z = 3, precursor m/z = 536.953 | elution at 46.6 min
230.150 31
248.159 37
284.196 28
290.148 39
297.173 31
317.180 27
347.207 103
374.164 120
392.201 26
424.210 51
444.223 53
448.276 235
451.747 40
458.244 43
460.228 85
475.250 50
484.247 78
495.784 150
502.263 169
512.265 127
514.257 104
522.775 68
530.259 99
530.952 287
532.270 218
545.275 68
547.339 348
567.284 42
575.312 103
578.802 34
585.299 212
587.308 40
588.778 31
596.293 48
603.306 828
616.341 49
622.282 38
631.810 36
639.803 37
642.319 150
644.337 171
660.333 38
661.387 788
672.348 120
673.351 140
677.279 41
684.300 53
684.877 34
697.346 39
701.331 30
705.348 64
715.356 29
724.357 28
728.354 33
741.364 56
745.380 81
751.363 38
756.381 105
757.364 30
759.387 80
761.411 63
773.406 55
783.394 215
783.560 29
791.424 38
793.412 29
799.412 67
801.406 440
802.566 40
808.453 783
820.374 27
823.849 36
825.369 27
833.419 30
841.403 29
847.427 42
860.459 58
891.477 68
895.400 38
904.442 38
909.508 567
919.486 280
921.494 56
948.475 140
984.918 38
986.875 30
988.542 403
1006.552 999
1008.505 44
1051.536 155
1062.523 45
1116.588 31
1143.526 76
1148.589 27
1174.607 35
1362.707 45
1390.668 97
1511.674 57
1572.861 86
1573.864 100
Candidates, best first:
1. TKSTGGAPTFNVTVTK | 99%
Mods: none
Molecular formula: C70H117N19O24
Matched intensity: 61%
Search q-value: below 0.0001
Species: Homo sapiens
Neutral mass: 1607.837 Da
Peak labels:
230.15	b2
248.16	y2
317.18	b3
392.20	b9-18^2+
448.28	y4
475.25	b5
514.26	b6-18
530.95	prec-18^3+
532.27	b6
547.34	y5
575.31	a7
585.30	b7-18
587.31	y12-18^2+
603.31	b7
660.33	PTFNVT internal
661.39	y6
672.35	b14-18^2+
783.39	b9-18
791.42	y7-17
801.41	b9
808.45	y7
909.51	y8
948.48	b10
988.54	y9-18
1006.55	y9
1062.52	b11
1116.59	y11-18
1174.61	y12-17

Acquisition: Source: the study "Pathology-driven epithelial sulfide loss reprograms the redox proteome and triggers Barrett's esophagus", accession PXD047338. The biological material was derived from Homo sapiens. Conditions of this sample: material: esophageal biopsy. Proteins were cut into peptides with trypsin. Which instrument? timsTOF Pro 2.